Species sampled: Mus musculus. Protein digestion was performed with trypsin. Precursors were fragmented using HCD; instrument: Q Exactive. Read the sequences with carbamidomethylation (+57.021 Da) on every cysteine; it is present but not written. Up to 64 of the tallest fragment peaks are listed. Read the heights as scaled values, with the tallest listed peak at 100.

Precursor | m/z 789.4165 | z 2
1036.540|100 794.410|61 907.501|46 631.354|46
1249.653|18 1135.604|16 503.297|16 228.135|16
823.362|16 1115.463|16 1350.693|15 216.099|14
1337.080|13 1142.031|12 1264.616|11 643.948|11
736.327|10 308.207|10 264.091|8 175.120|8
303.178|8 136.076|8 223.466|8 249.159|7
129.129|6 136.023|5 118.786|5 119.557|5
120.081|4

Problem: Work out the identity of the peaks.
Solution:
ion	m/z
y1 +R	175.120
y2 +Q	303.178
y4 +SL	503.297
y5 +Q	631.354
y6 +Y	794.410
y7 +L	907.501
y8 +E	1036.540
y9 +V	1135.604
y10 +N	1249.653
y11 +T	1350.693
b2 +LN	228.135
internal NT	216.099
Imm-Y	136.076

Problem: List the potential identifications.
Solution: LNTNVELYQSLQR, confident, 99%

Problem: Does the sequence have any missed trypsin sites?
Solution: No missed sites.